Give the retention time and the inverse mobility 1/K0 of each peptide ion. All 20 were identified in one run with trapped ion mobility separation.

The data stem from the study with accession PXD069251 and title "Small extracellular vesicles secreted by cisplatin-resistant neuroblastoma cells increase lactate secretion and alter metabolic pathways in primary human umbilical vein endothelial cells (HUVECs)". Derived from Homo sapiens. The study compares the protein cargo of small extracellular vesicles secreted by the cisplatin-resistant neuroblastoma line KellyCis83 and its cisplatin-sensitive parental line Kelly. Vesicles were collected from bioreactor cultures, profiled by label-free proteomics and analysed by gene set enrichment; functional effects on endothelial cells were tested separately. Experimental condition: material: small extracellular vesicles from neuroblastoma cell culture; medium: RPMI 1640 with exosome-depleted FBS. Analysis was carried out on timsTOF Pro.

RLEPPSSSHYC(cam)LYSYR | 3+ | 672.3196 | 23.1 min | 0.887
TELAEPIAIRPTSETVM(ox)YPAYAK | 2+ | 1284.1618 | 35.2 min | 1.279
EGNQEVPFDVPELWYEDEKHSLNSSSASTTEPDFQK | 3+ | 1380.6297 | 45.0 min | 1.135
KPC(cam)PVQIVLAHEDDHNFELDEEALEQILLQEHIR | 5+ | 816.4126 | 50.8 min | 1.031
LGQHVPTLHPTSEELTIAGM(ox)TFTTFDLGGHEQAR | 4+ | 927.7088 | 42.2 min | 1.065
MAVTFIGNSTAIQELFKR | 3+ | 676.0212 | 43.3 min | 0.937
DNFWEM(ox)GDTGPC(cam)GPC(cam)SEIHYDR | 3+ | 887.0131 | 32.8 min | 0.921
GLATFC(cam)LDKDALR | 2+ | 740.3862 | 32.4 min | 1.062
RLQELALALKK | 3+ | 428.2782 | 21.9 min | 0.742
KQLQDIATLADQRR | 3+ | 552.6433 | 20.4 min | 0.842
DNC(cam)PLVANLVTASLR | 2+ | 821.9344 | 48.5 min | 1.069
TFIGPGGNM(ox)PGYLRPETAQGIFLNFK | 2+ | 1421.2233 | 46.6 min | 1.370
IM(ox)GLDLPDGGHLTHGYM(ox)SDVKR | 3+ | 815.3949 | 26.3 min | 0.964
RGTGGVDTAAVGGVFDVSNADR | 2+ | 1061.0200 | 31.1 min | 1.177
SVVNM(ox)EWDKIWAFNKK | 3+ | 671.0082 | 37.5 min | 0.908
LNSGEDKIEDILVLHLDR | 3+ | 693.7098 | 41.3 min | 0.961
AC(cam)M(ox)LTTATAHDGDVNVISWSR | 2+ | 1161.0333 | 31.7 min | 1.278
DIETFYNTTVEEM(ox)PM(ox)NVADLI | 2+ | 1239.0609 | 56.9 min | 1.256
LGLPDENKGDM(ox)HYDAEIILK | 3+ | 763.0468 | 32.3 min | 0.942
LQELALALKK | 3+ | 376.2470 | 25.5 min | 0.708